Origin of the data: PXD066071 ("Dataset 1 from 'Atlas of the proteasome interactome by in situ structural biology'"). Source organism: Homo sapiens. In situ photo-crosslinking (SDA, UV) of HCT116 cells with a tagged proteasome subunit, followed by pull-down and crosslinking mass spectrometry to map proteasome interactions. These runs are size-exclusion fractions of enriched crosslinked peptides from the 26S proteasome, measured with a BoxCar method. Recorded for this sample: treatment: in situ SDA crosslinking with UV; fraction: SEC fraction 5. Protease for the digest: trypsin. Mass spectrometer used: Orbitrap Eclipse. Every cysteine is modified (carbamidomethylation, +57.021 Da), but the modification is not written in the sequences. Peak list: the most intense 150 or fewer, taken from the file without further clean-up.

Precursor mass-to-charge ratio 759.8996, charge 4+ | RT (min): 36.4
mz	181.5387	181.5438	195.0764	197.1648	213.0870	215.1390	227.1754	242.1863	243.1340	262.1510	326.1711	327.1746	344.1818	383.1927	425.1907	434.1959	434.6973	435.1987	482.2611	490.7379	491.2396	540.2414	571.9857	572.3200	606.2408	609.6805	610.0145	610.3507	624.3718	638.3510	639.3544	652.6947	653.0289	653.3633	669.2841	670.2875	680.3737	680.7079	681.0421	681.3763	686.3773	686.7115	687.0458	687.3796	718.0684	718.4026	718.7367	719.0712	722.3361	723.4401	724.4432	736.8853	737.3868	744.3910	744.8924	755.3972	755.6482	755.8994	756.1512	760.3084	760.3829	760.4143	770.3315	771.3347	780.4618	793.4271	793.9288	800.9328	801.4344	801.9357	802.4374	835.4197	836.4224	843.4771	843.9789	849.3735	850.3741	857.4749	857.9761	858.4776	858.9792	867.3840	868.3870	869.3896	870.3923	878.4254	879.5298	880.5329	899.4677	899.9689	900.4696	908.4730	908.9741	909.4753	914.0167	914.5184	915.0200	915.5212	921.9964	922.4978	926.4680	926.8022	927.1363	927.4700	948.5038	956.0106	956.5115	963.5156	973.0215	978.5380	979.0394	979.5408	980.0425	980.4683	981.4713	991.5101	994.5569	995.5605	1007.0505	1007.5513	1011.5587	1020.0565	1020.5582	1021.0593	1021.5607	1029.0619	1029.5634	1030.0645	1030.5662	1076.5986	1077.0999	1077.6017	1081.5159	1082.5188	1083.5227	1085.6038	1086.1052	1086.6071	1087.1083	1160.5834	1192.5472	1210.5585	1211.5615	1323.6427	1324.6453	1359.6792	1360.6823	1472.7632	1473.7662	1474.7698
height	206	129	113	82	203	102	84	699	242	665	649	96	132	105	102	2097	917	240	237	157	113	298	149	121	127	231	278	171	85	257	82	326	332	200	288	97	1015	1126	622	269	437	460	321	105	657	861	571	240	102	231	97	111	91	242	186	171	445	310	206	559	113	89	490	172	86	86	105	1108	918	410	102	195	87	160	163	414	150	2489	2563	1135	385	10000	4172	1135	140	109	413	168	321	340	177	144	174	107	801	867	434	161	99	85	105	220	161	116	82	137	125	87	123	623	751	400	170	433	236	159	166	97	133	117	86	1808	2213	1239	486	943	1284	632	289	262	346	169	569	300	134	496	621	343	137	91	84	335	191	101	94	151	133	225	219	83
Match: LKPGDLVGVN[Deamidated]KDSYLILETLPTEYDSR (prob. 0.98)
Formula: C136H218N32O46; Share of listed intensity explained: 82%; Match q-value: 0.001; Protein match: 26S proteasome regulatory subunit 6A (PSMC3, P17980); Location: 145-171; Order not shown by the fragments: L1-K2, P3-L6, K11-Y14, Y24-D25, S26-R27
Fragment ions:
215.1390: internal-TL
227.1754: internal-LI
242.1863: b2
243.1340: internal-LE
262.1510: y2
326.1711: internal-LET-H2O
327.1746: internal-LET-H2O iso1
344.1818: internal-LET
383.1927: internal-PGDL
425.1907: y7-H2O++
434.1959: y7++
434.6973: y7++ iso1
435.1987: y7++ iso2
482.2611: internal-PGDLV
490.7379: y8++
491.2396: y8++ iso1
540.2414: y4
571.9857: b16+++
572.3200: b16+++ iso1
606.2408: internal-PTEYD
609.6805: b17+++
610.0145: b17+++ iso1
610.3507: b17+++ iso2
624.3718: b6
652.6947: b18+++
653.0289: b18+++ iso1
653.3633: b18+++ iso2
669.2841: y5
670.2875: y5 iso1
686.3773: b19+++
686.7115: b19+++ iso1
687.0458: b19+++ iso2
687.3796: b19+++ iso3
723.4401: b7
724.4432: b7 iso1
744.3910: b14++
744.8924: b14++ iso1
755.3972: parent-H2O++++
755.6482: parent-NH3++++
755.8994: parent-NH3++++ iso1
756.1512: parent-NH3++++ iso2
770.3315: y6
771.3347: y6 iso1
780.4618: b8
800.9328: b15++
801.4344: b15++ iso1
801.9357: b15++ iso2
802.4374: b15++ iso3
849.3735: y7-H2O
850.3741: y7-H2O iso1
857.4749: b16++
857.9761: b16++ iso1
858.4776: b16++ iso2
858.9792: b16++ iso3
867.3840: y7
868.3870: y7 iso1
869.3896: y7 iso2
870.3923: y7 iso3
879.5298: b9
880.5329: b9 iso1
914.0167: b17++
914.5184: b17++ iso1
915.0200: b17++ iso2
915.5212: b17++ iso3
978.5380: b18++
979.0394: b18++ iso1
979.5408: b18++ iso2
980.0425: b18++ iso3
980.4683: y8
981.4713: y8 iso1
994.5569: b10
995.5605: b10 iso1
1020.0565: b19-H2O++
1020.5582: b19-H2O++ iso1
1021.0593: b19-H2O++ iso2
1021.5607: b19-H2O++ iso3
1029.0619: b19++
1029.5634: b19++ iso1
1030.0645: b19++ iso2
1030.5662: b19++ iso3
1076.5986: b20-H2O++
1077.0999: b20-H2O++ iso1
1077.6017: b20-H2O++ iso2
1081.5159: y9
1082.5188: y9 iso1
1083.5227: y9 iso2
1085.6038: b20++
1086.1052: b20++ iso1
1086.6071: b20++ iso2
1087.1083: b20++ iso3
1192.5472: y10-H2O
1210.5585: y10
1211.5615: y10 iso1
1323.6427: y11
1324.6453: y11 iso1